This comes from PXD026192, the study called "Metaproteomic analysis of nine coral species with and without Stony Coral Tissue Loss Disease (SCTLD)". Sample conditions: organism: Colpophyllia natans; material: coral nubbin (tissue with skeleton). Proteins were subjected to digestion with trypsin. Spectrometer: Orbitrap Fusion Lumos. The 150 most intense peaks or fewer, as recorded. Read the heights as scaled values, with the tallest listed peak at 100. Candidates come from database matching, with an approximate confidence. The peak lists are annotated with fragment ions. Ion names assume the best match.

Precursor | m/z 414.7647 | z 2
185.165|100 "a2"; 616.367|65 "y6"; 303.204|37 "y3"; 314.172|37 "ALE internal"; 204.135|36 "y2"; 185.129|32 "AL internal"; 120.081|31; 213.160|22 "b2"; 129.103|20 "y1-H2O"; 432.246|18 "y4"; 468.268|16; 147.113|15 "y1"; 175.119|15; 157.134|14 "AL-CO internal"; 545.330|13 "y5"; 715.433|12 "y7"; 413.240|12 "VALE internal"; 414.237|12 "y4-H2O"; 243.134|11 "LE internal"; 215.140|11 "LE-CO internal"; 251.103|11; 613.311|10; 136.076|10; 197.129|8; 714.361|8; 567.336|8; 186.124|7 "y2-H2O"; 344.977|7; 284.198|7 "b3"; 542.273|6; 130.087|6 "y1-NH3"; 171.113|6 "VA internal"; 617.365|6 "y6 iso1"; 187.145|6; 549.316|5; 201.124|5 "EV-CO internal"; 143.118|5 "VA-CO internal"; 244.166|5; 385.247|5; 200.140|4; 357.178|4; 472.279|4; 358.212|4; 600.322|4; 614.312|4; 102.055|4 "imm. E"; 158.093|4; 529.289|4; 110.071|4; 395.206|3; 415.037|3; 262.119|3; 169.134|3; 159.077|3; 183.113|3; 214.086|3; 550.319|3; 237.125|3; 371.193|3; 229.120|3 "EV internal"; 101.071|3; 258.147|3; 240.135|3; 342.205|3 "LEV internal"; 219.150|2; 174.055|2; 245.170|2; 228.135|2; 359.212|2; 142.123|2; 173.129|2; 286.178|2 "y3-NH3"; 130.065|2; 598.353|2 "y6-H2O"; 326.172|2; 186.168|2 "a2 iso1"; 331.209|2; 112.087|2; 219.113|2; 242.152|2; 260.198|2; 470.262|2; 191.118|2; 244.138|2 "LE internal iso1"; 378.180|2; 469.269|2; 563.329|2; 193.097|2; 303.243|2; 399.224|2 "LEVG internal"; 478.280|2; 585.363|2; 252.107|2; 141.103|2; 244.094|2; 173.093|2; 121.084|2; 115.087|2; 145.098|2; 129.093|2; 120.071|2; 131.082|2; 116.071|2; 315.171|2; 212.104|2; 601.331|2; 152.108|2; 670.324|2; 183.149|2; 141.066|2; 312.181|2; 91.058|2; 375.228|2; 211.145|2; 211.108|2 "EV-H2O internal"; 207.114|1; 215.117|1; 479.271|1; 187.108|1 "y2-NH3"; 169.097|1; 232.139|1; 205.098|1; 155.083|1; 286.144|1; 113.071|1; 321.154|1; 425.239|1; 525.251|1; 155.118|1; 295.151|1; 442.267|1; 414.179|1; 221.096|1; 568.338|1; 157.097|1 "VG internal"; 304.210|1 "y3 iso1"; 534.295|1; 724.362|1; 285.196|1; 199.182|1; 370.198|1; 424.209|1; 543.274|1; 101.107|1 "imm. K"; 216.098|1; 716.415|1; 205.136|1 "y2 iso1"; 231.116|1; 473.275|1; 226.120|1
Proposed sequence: LVALEVGK
P(correct): 99%
Theoretical neutral mass: 827.5117 Da
Error: +3.8 ppm
Share of listed intensity explained: 61%
Bonds covered: 7 of 7
Precursor neutral mass: 827.515 Da
Order taken from the database: none